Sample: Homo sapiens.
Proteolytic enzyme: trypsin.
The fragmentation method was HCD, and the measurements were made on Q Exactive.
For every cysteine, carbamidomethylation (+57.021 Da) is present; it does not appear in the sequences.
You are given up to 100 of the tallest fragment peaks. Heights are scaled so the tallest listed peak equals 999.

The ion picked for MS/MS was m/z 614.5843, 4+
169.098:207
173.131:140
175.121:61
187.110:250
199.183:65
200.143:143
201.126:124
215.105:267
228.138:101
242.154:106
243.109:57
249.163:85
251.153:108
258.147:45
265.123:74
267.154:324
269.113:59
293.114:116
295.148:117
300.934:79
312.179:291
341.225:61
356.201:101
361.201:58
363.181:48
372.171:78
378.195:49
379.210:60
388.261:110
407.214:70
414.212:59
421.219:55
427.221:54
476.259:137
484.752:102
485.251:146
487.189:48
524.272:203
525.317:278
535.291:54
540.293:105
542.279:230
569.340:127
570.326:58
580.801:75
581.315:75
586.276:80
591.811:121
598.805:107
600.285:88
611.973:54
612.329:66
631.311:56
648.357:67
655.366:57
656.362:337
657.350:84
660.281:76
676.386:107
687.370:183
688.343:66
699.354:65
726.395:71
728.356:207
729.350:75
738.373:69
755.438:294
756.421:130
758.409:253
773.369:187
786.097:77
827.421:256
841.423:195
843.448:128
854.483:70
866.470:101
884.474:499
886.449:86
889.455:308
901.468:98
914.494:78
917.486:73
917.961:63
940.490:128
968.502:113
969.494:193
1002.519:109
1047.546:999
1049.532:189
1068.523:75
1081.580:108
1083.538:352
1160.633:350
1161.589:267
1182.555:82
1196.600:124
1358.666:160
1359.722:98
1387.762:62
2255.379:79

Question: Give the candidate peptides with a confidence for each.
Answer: VDAYHLQLQNLLYEVMHLQK 99%

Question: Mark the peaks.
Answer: a2 187.110, b2 215.105, a3 258.147, int. NLL 341.225, int. AYH 372.171, y3 388.261, b7++ 414.212, y8++ 524.272, y4 525.317, int. YHLQ 542.279, b5 586.276, b10++ 591.811, b11++ 648.357, y5 656.362, b6 699.354, y6 755.438, y12++ 758.409, y19+++ 786.097, b7 827.421, y7-H2O 866.470, y7 884.474, b8 940.490, y8 1047.546, y9 1160.633, y11 1387.762

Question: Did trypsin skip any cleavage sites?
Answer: The peptide contains none.